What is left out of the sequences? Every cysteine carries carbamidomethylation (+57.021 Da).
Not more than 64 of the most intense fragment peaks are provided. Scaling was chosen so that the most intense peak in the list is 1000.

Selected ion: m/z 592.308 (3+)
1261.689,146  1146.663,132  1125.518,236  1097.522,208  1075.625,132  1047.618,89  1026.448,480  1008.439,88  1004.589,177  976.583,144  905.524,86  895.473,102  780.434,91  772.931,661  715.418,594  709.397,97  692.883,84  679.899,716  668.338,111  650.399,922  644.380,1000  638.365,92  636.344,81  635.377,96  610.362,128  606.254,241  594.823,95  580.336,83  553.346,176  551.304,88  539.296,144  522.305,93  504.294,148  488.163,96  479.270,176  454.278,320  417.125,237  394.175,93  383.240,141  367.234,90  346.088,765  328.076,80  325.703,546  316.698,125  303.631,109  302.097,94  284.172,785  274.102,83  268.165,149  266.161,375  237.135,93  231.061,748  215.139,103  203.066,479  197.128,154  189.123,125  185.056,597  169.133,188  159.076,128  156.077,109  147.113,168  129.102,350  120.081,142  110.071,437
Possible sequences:
#1 DDDAAPRVEGVPVAVHK 99%
Formula: C76H123N23O26 | Monoisotopic mass: 1773.9010 Da | Share of listed intensity explained: 75% | Observed mass: 1773.902 Da
Fragment assignments:
- imm. H, 110.071
- y1-H2O, 129.102
- y1, 147.113
- internal VP-CO, 169.133
- internal VP, 197.128
- a2, 203.066
- b2, 231.061
- internal VH, 237.135
- y2-H2O, 266.161
- internal PVA, 268.165
- y2, 284.172
- internal DDA, 302.097
- y6 2+, 325.703
- b3-H2O, 328.076
- b3, 346.088
- internal VPVA, 367.234
- y3, 383.240
- b4, 417.125
- y4, 454.278
- b5, 488.163
- internal PVAVH, 504.294
- internal PRVEG, 539.296
- y5, 553.346
- y12-H2O 2+, 635.377
- internal PRVEGV, 638.365
- y12 2+, 644.380
- y6, 650.399
- y13 2+, 679.899
- y14 2+, 715.418
- y15 2+, 772.931
- b10-H2O, 1008.439
- b10, 1026.448
- a11, 1097.522
- b11, 1125.518

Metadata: Recorded for this sample: run type: standard. These are HCD spectra. Material: synthetic peptides.